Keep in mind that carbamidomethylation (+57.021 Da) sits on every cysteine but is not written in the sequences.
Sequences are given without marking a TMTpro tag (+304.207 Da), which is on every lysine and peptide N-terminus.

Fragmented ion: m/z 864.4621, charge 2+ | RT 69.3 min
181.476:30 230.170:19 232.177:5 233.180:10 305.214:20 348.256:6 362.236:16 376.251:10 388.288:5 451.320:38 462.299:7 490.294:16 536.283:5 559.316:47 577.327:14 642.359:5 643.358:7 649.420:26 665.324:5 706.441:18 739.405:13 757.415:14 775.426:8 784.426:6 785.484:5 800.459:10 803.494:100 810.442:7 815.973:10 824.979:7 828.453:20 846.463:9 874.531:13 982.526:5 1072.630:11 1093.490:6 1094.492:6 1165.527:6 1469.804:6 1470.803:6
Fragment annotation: 451.32 -> y1; 376.25 -> b1; 536.28 -> b2; 665.32 -> b3; 1093.49 -> b7; 348.26 -> a1; 305.21 -> whole tag; 1094.49 -> b7 iso1
Match: ACEGQENAIK
Estimated confidence: good, 90%
Modified residues: only the fixed ones
Formula: C60[13C]14H124N16[15N]4O24S
Share of listed intensity explained: 17%
Bond coverage: 5 of 9
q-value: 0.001
Neutral mass: 1726.910 Da
Residues the ladder does not order: G4-N7, A8-I9

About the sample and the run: Species listed for the study: Homo sapiens and Mus musculus. Recorded for this sample: run type: fraction series; material: hippocampus; tmt channels: wild type and Crbn knockout mice (4 each); fraction: 14. Enzymatic digestion was performed using trypsin. Fragmentation by HCD; spectra measured on Orbitrap Eclipse.